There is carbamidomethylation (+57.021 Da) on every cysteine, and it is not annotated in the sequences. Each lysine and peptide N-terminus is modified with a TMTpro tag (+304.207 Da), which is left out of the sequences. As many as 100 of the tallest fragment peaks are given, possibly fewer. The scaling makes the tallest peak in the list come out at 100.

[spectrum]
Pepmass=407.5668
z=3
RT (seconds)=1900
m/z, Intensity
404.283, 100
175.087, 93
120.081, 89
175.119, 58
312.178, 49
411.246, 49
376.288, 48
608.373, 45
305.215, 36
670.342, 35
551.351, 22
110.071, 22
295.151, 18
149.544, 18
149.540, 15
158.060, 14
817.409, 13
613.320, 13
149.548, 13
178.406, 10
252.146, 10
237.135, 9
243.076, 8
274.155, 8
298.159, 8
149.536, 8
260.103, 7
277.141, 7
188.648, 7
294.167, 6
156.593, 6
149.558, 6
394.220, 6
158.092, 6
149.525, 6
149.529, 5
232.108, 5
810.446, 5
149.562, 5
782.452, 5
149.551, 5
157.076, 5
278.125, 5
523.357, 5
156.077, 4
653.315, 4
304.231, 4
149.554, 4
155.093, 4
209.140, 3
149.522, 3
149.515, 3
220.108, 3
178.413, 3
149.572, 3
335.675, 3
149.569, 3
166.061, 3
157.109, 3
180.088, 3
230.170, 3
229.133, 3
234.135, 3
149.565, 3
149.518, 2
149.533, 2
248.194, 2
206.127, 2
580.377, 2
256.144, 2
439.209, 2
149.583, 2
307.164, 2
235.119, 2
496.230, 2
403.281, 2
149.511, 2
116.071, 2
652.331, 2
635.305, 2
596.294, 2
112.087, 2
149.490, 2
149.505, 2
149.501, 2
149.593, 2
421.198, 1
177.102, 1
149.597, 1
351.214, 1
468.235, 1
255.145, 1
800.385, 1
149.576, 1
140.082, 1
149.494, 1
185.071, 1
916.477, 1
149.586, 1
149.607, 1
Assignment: VFGW(+15.99)VHR, 90%
Mods: oxidation on W4
Calculated mass: 1219.6787 Da
Error: -0.1 ppm
Explained intensity: 66%
Cleavages seen: 6 of 6
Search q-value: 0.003
Protein match: Asparagine--tRNA ligase, cytoplasmic (NARS1, O43776)
Residues the ladder does not order: none
Fragment assignments: y1 +R (175.119), y2 +H (312.178), y2^2+ (156.593), y3 +V (411.246), y3^2+ (206.127), y4 +W(+15.99) (613.320), y4^2+ (307.164), y5 +G (670.342), y5^2+ (335.675), y6 +F (817.409), b1 +V (404.283), b2 +F (551.351), b3 +G (608.373), b4 +W(+15.99) (810.446), y1-H2O (157.109), y1-NH3 (158.092), y2-H2O (294.167), y2-NH3 (295.151), y3-NH3 (394.220), y4-NH3 (596.294), y5-NH3 (653.315), y6-NH3 (800.385), a1 (376.288), a2 (523.357), a3 (580.377), a4 (782.452), internal-VH-CO (209.140), internal-GW(+15.99)-CO (232.108), internal-VH (237.135), internal-GW(+15.99) (260.103), internal-W(+15.99)VH (439.209), internal-GW(+15.99)VH (496.230), imm. H (110.071), imm. R-NH3 (112.087), imm. F (120.081), cleaved tag (305.215)

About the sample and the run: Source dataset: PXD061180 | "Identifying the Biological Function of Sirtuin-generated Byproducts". Sample source (organism): Homo sapiens. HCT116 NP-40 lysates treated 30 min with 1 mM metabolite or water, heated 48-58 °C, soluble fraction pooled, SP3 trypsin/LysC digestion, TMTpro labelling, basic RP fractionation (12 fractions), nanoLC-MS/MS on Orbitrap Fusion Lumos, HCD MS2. Recorded for this sample: strain: HCT116; material: cell lysate; extract: soluble fraction after 48-58 °C heat gradient; multiplexed treatments: water control, O-acetyl-ADP-ribose, ADP-ribose, nicotinamide, NAD, AMP (1 mM each). Digest: trypsin. How were the spectra acquired? On Orbitrap Fusion Lumos, using HCD.